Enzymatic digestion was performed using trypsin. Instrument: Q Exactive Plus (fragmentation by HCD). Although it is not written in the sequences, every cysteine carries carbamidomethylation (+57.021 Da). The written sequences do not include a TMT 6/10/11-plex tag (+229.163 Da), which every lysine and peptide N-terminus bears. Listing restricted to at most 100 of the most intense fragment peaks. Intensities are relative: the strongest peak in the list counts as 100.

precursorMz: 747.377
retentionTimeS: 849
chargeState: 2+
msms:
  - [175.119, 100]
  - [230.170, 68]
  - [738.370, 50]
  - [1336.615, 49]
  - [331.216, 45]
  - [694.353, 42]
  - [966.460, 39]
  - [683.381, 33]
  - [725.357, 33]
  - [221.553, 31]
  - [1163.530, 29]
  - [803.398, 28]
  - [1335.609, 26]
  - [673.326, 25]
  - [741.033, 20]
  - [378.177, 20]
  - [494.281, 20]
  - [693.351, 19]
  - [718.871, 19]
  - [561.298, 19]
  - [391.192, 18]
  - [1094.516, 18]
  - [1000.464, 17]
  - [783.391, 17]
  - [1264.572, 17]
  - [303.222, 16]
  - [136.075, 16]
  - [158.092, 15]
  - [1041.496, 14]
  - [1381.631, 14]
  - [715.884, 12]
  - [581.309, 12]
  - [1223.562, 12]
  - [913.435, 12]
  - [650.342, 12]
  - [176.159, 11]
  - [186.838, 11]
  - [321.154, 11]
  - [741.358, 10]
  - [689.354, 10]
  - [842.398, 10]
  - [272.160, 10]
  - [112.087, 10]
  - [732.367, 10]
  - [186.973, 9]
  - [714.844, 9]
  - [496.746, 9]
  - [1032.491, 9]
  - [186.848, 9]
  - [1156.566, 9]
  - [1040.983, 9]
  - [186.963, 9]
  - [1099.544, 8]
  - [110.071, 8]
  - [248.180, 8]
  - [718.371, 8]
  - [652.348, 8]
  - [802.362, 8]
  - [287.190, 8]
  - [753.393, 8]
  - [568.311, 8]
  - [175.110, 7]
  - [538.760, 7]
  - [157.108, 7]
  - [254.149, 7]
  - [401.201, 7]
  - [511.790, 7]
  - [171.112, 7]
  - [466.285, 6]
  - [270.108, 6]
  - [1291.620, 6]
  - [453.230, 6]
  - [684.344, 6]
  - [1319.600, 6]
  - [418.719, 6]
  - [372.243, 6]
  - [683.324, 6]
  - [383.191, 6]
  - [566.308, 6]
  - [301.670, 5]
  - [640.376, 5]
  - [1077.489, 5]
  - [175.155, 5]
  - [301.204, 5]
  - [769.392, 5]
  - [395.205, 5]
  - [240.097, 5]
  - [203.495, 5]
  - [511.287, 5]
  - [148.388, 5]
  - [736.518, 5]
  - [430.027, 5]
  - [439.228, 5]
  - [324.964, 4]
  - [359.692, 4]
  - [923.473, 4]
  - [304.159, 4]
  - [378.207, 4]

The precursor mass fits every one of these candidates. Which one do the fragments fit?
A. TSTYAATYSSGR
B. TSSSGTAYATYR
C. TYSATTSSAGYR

C

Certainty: almost certain, 99%
Fragment annotation: imm R-NH3 112.09; imm Y 136.08; y(1)-H2O 157.11; y(1)-NH3 158.09; y(1) 175.12; intact tag 230.17; a(1) 303.22; y(2)-NH3 321.15; b(1) 331.22; y(3)-NH3 378.18; y(3) 395.21; a(2) 466.29; b(2) 494.28; b(3) 581.31; b(4) 652.35; prec-H2O++ 738.37; y(7) 741.36; b(5) 753.39; y(8) 842.40; y(9) 913.44; b(7)-H2O 923.47; y(10) 1000.46; b(9) 1099.54; b(10) 1156.57; y(11) 1163.53